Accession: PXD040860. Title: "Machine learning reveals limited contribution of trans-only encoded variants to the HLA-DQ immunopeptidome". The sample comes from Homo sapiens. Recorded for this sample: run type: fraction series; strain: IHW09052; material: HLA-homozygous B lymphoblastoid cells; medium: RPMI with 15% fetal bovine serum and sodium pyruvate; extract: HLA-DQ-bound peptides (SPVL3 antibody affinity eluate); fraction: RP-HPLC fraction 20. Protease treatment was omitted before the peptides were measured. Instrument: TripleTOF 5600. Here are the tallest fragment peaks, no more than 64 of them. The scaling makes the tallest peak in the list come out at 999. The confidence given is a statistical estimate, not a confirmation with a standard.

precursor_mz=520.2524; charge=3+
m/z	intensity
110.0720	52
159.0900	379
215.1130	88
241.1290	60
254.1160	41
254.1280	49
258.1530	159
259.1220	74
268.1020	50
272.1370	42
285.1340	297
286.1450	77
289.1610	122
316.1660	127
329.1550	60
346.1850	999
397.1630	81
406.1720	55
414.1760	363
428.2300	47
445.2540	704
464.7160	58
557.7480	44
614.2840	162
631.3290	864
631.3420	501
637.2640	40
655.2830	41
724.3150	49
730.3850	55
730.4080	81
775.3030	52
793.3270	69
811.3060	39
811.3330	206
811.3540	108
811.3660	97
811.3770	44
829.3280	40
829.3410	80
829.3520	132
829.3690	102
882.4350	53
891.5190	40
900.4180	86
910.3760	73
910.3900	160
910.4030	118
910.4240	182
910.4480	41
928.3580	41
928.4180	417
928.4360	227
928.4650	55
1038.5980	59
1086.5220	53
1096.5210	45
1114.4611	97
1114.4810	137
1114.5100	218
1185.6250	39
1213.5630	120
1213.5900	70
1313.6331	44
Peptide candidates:
1. FHEPGSSSVWVGGRG, near certain, 99%
Modified residues: none
Elemental formula: C69H99N21O21
Calculated monoisotopic mass: 1557.7324 Da
Mass error: +1.9 ppm
Matched intensity: 63%
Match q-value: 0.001
From protein: Semaphorin-7A (SEMA7A, O75326)
Location: 79-93
Taxon: Homo sapiens
Annotation:
- 289.1610: y3
- 346.1850: y4
- 445.2540: y5
- 631.3290: y6
- 316.1660: y6 2+
- 730.4080: y7
- 285.1340: b2
- 414.1760: b3
- 655.2830: b6
- 829.3520: b8
- 928.4180: b9
- 464.7160: b9 2+
- 1114.4810: b10
- 557.7480: b10 2+
- 1213.5630: b11
- 215.1130: y2-NH3
- 272.1370: y3-NH3
- 329.1550: y4-NH3
- 428.2300: y5-NH3
- 637.2640: b6-H2O
- 724.3150: b7-H2O
- 811.3330: b8-H2O
- 406.1720: b8-H2O 2+
- 910.4030: b9-H2O
- 900.4180: a9
- 110.0720: imm. H
- 159.0900: imm. W